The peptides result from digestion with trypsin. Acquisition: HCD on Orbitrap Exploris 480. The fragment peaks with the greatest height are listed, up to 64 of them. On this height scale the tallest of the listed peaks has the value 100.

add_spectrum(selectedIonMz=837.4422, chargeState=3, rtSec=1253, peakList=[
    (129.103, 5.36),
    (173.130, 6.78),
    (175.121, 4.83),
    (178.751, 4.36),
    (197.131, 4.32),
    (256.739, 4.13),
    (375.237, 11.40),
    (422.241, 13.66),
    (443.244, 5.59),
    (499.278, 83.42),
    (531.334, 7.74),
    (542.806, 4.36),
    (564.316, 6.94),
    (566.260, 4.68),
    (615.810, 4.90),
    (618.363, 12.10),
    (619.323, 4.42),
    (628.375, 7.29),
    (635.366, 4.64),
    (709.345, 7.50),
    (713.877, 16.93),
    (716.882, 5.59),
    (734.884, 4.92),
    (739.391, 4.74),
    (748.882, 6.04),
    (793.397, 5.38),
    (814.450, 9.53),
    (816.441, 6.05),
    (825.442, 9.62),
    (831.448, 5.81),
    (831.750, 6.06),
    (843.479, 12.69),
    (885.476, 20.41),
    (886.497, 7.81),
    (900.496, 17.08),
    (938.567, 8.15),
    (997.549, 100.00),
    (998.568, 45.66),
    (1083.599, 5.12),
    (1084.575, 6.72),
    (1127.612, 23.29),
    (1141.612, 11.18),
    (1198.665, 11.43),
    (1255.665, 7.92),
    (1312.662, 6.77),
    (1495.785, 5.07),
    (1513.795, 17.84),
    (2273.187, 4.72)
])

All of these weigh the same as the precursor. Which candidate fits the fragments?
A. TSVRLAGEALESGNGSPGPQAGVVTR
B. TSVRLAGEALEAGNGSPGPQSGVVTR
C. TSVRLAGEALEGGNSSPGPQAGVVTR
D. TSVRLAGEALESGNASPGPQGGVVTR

B (TSVRLAGEALEAGNGSPGPQSGVVTR). The number of matched b and y ions is 10 for A, 22 for B, 10 for C and 10 for D.

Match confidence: near certain, 99%
Fragment assignments: 997.549 (y10); 499.278 (y10²⁺); 998.568 (b10); 1127.612 (b11); 885.476 (b9); 1513.795 (b16); 900.496 (y9); 713.877 (b15²⁺); 422.241 (y8²⁺); 843.479 (y8); 618.363 (y6); 1198.665 (b12); 375.237 (y3); 1141.612 (y12); 825.442 (y8-H2O); 814.450 (b8); 1255.665 (b13); 531.334 (y5); 628.375 (b6); 564.316 (b11²⁺); 1312.662 (y14); 1084.575 (y11); 831.750 (precursor-NH3³⁺); 748.882 (b16-NH3²⁺); 831.448 (precursor-H2O³⁺); 443.244 (b9²⁺); 1495.785 (b16-H2O); 175.121 (y1); 619.323 (b13-H2O²⁺)